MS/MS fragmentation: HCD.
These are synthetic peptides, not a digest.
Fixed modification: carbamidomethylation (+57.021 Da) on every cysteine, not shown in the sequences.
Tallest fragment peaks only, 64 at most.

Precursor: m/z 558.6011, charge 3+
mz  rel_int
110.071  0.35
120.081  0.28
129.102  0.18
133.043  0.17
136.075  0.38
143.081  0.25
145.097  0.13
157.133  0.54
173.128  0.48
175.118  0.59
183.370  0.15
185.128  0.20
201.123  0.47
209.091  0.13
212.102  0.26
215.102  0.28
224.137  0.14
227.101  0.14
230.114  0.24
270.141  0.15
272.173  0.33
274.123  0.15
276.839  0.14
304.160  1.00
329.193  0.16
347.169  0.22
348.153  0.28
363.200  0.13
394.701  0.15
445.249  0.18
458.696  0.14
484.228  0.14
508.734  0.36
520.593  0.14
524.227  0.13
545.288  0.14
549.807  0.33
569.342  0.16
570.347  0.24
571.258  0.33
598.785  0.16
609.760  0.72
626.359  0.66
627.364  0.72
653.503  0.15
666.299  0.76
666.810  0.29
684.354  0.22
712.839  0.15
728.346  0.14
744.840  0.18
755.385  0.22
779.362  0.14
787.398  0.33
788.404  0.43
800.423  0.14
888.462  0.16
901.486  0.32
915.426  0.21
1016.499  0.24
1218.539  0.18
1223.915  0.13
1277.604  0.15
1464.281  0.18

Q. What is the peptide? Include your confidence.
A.
1. AASILSDTCALSHGDR, near certain

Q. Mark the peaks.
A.
imm(H): 110.071
imm(C(cam)): 133.043
b2: 143.081
y1: 175.118
b3-18: 212.102
b3: 230.114
y3: 347.169
y4: 484.228
y9^2: 508.734
y5: 571.258
y11^2: 609.760
y12^2: 666.299
y6: 684.354
y7: 755.385
y8: 915.426
y11: 1218.539

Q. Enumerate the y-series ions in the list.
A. y1, y3, y4, y5, y6, y7, y8, y9, y11 and y12.

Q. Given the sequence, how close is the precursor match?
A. Expected m/z 558.6019; deviation -1.4 ppm.

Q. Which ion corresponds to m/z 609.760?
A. That peak, m/z 609.760, is y11^2: the last 11 residues (SDTCALSHGDR), charge 2+.